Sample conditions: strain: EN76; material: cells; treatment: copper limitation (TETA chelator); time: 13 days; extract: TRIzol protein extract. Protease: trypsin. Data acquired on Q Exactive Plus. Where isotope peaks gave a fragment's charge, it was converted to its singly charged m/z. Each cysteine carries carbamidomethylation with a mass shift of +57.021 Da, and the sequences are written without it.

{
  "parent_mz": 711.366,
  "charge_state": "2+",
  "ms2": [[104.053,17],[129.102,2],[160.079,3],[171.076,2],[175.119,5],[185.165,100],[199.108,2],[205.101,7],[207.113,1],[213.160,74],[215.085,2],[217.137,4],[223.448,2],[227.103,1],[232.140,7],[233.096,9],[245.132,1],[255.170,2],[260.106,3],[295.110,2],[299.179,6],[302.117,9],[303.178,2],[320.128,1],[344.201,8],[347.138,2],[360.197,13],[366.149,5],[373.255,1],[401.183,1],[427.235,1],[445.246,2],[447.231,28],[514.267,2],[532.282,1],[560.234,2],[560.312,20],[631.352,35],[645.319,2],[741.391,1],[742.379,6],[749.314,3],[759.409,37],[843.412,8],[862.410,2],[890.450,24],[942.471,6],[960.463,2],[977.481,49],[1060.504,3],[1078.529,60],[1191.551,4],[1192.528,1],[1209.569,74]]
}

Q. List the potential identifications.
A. VIMTSMQALSGAGR
Assignment confidence: secure

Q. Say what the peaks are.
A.
185.165 → a2
213.160 → b2
1209.569 → y12
1078.529 → y11
977.481 → y10
759.409 → y8
631.352 → y7
447.231 → y5
890.450 → y9
560.312 → y6
104.053 → immonium M
360.197 → y4
233.096 → internal MT
302.117 → internal MTS-H2O
344.201 → b3
205.101 → internal MT-CO
232.140 → y2
742.379 → y8-NH3
175.119 → y1
1191.551 → y12-H2O
217.137 → internal IM-CO
260.106 → internal MQ
862.410 → b8
303.178 → y3
514.267 → b5-H2O
347.138 → internal SMQ
215.085 → internal MT-H2O
960.463 → y10-NH3
445.246 → b4
427.235 → b4-H2O
245.132 → internal IM
532.282 → b5
320.128 → internal MTS

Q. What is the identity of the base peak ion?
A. At m/z 185.165 the ion is a2, which denotes the first 2 residues (VI), charge 1+, minus CO.

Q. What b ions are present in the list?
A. b2, b3, b4, b5 and b8.

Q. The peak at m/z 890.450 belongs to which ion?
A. The ion y9 accounts for m/z 890.450: the last 9 residues (MQALSGAGR), charge 1+.